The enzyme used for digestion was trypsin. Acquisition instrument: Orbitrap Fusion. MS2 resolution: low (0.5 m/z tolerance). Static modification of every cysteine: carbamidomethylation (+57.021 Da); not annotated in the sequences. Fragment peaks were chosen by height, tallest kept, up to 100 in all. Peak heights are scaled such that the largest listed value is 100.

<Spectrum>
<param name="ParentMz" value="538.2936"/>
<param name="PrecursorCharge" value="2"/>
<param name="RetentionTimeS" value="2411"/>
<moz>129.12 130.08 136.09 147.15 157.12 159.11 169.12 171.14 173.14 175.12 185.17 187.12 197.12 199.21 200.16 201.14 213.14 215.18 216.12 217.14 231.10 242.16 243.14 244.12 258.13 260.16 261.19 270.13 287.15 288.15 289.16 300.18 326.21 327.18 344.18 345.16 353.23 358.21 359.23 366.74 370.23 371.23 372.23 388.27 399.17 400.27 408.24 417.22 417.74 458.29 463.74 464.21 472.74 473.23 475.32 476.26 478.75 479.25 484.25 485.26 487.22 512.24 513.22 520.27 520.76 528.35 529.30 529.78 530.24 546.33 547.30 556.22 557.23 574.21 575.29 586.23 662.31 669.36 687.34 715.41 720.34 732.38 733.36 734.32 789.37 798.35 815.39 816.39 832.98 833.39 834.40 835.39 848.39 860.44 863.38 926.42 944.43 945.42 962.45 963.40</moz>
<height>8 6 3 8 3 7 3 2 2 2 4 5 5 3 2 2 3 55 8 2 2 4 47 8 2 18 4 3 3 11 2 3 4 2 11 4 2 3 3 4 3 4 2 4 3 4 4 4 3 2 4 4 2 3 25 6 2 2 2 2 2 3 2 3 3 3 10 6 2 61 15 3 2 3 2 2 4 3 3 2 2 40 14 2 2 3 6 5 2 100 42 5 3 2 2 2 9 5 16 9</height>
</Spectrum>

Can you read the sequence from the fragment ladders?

The precursor sits at m/z 538.2936 with charge 2+, so the neutral mass is 1074.573 Da.

y ions: C-terminus first, starting mass water plus a proton (19.018):
y1 147.15: +128.13 = K/Q
y2 260.16: +113.01 = L/I
y3 388.27: +128.11 = K/Q
y4 475.32: +87.05 = S
y5 546.33: +71.01 = A
y6 732.38: +186.05 = W
y7 833.39: +101.01 = T
y8 962.45: +129.06 = E
Last y ion to MH+: 113.13 = L/I

b ions, from the N-terminus, starting at a proton (1.007):
b2 243.14: +242.13 = a gap that could be E + L/I, or K/Q + N
b3 344.18: +101.04 = T
b4 530.24: +186.06 = W

For the matched peptide, LETWASQLK, the calculated mass is 1074.571 Da. Caveat: nothing in these steps tells L from I or K from Q.

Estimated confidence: 99%
Matched peaks: y1 = 147.15 | y2 = 260.16 | y3 = 388.27 | y4 = 475.32 | y5 = 546.33 | y6 = 732.38 | y7 = 833.39 | y8 = 962.45 | b2 = 243.14 | b3 = 344.18 | b4 = 530.24 | y1-H2O = 129.12 | y2-H2O = 242.16 | y3-H2O = 370.23 | y3-NH3 = 371.23 | y4-NH3 = 458.29 | y5-H2O = 528.35 | y6-NH3 = 715.41 | y7-H2O = 815.39 | y8-H2O = 944.43 | b3-H2O = 326.21 | b4-H2O = 512.24 | b7-H2O = 798.35 | a2 = 215.18 | immonium W = 159.11 | y4 M+1 = 476.26 | y5 M+1 = 547.30 | y6 M+1 = 733.36 | y7 M+1 = 834.40 | y8 M+1 = 963.40